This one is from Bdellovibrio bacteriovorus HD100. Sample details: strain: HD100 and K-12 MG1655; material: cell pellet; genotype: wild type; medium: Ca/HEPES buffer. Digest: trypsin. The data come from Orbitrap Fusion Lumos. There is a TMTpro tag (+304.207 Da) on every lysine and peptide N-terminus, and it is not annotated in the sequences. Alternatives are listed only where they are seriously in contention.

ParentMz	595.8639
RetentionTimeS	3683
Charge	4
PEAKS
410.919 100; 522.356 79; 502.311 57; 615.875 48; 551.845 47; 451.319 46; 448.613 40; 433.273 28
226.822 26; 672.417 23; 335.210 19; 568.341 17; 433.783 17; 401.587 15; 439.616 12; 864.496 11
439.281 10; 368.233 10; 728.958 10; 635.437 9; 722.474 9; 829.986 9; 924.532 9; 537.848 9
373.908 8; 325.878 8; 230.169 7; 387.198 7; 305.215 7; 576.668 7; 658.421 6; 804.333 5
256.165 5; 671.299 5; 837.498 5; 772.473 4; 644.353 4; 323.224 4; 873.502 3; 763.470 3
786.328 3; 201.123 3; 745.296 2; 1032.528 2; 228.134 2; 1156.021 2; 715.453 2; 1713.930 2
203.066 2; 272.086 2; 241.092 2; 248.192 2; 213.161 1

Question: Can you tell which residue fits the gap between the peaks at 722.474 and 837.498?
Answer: The spacing comes out at 115.024. That corresponds to aspartate (D), residue mass 115.027.

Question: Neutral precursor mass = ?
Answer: Mass (neutral) 2379.426 Da, computed as (m/z − 1.00728) × 4.

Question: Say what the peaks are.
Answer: 451.32: y1 | 522.36: y2 | 635.44: y3 | 722.47: y4 | 837.50: y5 | 924.53: y6 | 433.78: b2²⁺ | 502.31: b3²⁺ | 335.21: b3³⁺ | 551.85: b4²⁺ | 368.23: b4³⁺ | 615.88: b5²⁺ | 410.92: b5³⁺ | 672.42: b6²⁺ | 448.61: b6³⁺ | 728.96: b7²⁺ | 772.47: b8²⁺ | 829.99: b9²⁺ | 873.50: b10²⁺ | 763.47: b8-H2O²⁺ | 864.50: b10-H2O²⁺ | 201.12: int(LS) | 203.07: int(SD) | 228.13: int(VQ) | 305.22: cleaved tag

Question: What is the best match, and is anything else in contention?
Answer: KEHVQLLSDSLAK
ID confidence: 0.99

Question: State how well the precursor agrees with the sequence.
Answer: The calculated m/z equals 595.8650; accordingly, the error equals -1.8 ppm.